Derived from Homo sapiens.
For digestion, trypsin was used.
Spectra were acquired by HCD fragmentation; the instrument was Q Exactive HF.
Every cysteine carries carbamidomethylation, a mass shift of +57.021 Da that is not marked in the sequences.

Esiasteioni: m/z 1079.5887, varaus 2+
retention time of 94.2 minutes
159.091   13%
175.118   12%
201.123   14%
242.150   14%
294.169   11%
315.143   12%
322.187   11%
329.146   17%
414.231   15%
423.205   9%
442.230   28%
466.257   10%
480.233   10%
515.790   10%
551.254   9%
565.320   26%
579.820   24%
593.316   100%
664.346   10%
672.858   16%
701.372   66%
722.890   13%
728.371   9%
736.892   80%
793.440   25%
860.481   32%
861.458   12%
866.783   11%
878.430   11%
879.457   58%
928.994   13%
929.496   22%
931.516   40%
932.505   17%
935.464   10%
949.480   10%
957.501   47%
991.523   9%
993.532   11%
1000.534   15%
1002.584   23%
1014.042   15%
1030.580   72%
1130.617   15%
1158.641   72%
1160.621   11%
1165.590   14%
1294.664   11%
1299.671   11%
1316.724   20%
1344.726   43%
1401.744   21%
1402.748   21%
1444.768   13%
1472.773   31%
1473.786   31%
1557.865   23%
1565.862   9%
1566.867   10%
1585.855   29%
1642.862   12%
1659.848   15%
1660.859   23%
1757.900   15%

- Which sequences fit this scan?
  - RHEGLPGLAVQWGAIGDVGIL	near certain

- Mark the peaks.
  immonium W at 159.091, internal-GLA at 242.150, b(2) at 294.169, internal-QW at 315.143, internal-GDVG at 329.146, b(3) at 423.205, b(4) at 480.233, b(10)^2 at 515.790, a(5) at 565.320, b(11)^2 at 579.820, b(5) at 593.316, b(12)-17^2 at 664.346, b(12)^2 at 672.858, b(13)^2 at 701.372, b(14)-17^2 at 728.371, b(14)^2 at 736.892, b(15)^2 at 793.440, b(8) at 860.481, b(17)^2 at 879.457, b(18)^2 at 928.994, b(18)^2 M+1 at 929.496, b(9) at 931.516, b(19)^2 at 957.501, y(10) at 1000.534, a(10) at 1002.584, b(20)^2 at 1014.042, b(10) at 1030.580, b(11) at 1158.641, a(12) at 1316.724, b(12) at 1344.726, b(13) at 1401.744, b(13) M+1 at 1402.748, b(14) at 1472.773, b(14) M+1 at 1473.786, a(15) at 1557.865, y(16) at 1565.862, y(16) M+1 at 1566.867, b(15) at 1585.855, b(16) at 1642.862, b(17) at 1757.900

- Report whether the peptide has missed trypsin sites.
  Number missed: 1, directly after R1.

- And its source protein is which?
  Fatty acid synthase (FASN, P49327), residues 2049 to 2069.

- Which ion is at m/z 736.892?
  The ion at m/z 736.892 is b(14)^2, corresponding to the first 14 residues (RHEGLPGLAVQWGA), charge 2+.

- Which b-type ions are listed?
  b2, b3, b4, b5, b8, b9, b10, b11, b12, b13, b14, b15, b16, b17, b18, b19 and b20.